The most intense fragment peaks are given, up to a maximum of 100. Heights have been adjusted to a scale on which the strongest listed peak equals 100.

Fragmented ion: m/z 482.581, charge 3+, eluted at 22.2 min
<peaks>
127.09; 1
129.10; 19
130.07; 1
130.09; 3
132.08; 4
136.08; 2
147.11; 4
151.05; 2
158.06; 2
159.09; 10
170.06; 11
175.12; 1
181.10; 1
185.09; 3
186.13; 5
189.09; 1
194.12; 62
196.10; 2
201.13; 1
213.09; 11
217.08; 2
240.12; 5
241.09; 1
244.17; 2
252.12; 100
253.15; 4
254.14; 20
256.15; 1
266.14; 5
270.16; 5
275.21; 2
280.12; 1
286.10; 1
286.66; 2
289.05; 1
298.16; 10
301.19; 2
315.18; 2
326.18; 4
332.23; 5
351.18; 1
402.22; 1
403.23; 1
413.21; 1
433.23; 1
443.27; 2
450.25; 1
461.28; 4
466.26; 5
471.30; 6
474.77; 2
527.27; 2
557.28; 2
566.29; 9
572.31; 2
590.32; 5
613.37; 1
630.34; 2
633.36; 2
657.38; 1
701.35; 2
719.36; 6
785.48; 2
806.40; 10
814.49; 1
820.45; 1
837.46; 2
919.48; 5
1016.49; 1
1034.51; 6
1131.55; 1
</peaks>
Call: WKPDLSEEEGKK (very strong, 99%)
Modifications: none | Formula: C64H100N16O22 | Explained intensity: 29% | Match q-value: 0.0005 | Source protein: Proteasome subunit beta (Prosbeta2, O17312) | Measured neutral mass: 1444.721 Da | Stretches of unproven order: none
Peak labels: y1-H2O (129.10), y1-NH3 (130.09), y1 (147.11), imm W (159.09), y2 (275.21), y5-H2O 2+ (286.66), b2-NH3 (298.16), b2 (315.18), int(PDL) (326.18), y3 (332.23), y6-H2O 2+ (351.18), int(PDLS) (413.21), y4-H2O (443.27), y4 (461.28), b4 (527.27), y10-H2O 2+ (557.28), y10 2+ (566.29), y5-H2O (572.31), y5 (590.32), y11 2+ (630.34), y6-H2O (701.35), y6 (719.36), y7 (806.40), y8 (919.48), y9-H2O (1016.49), y9 (1034.51), y10 (1131.55)

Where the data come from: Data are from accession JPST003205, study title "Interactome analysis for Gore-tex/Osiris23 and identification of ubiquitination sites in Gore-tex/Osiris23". The sample was prepared from Drosophila melanogaster. Sample details: strain: Schneider 2 (S2) cells; material: cultured cells; medium: Sf-900II serum-free medium. Proteins were cut into peptides with trypsin.